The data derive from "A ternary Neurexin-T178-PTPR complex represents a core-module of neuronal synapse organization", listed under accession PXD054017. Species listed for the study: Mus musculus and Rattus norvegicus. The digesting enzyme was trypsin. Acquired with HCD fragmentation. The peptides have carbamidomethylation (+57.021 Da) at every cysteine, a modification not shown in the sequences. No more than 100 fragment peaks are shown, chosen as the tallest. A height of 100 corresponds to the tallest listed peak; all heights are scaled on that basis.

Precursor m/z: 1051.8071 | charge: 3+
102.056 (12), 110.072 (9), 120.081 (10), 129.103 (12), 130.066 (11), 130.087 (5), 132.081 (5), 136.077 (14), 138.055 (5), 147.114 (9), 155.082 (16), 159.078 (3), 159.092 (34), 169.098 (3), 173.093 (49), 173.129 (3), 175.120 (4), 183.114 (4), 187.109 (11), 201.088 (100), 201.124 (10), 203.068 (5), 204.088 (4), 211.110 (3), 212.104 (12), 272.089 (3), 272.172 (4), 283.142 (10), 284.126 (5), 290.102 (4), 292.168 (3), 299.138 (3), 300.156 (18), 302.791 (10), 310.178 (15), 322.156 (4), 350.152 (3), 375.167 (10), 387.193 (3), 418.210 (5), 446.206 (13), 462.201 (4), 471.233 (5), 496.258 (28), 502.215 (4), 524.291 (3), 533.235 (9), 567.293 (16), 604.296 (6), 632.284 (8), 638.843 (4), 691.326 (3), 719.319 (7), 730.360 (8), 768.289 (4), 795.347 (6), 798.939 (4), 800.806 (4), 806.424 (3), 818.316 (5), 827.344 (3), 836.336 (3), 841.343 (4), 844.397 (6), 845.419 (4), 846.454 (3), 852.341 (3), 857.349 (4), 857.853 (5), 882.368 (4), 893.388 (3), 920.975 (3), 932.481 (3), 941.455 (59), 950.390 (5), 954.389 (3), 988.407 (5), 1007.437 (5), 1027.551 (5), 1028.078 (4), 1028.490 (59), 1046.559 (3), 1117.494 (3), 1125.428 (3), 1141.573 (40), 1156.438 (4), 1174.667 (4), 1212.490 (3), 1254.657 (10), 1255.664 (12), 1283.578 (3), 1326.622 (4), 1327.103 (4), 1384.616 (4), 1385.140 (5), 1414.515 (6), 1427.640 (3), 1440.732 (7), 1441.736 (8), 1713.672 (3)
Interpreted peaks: 102.056 imm. E | 110.072 imm. H | 129.103 y1-H2O | 130.087 y1-NH3 | 136.077 imm. Y | 147.114 y1 | 159.092 imm. W | 169.098 int VS-H2O | 173.093 a2 | 173.129 int LS-CO | 183.114 int LS-H2O | 187.109 int VS | 201.088 b2 | 201.124 int LS | 203.068 int SD | 212.104 int PN | 272.089 int SDS-H2O | 290.102 int SDS | 292.168 y2-H2O | 299.138 int SPN | 300.156 b3 | 310.178 y2 | 322.156 int WY-CO | 350.152 int WY | 375.167 int PNY | 387.193 b4 | 446.206 int PNYA | 462.201 int SPNY | 471.233 y7++ | 496.258 y3 | 502.215 b5 | 567.293 y4 | 632.284 int PNYAW | 730.360 y5 | 795.347 int PNYAWY | 844.397 y6 | 857.349 b15++ | 857.853 b15++ 13C | 941.455 y7 | 950.390 b16++ | 1028.490 y8 | 1141.573 y9 | 1254.657 y10 | 1255.664 y10 13C | 1326.622 y21++ | 1427.640 y23++ | 1440.732 y11 | 1441.736 y11 13C | 1713.672 b15
Potential peptides:
1) AEVSDSGSYYCHVEEWLLSPNYAWYK	99%
Modified residues: only the fixed ones
Chemical formula: C145H197N33O45S
Precursor mass error: +4.2 ppm
Share of listed intensity explained: 74%
Bonds covered: 15 of 25
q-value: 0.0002
Neutral mass: 3152.399 Da
Stretches of unproven order: A1-E2, S6-E15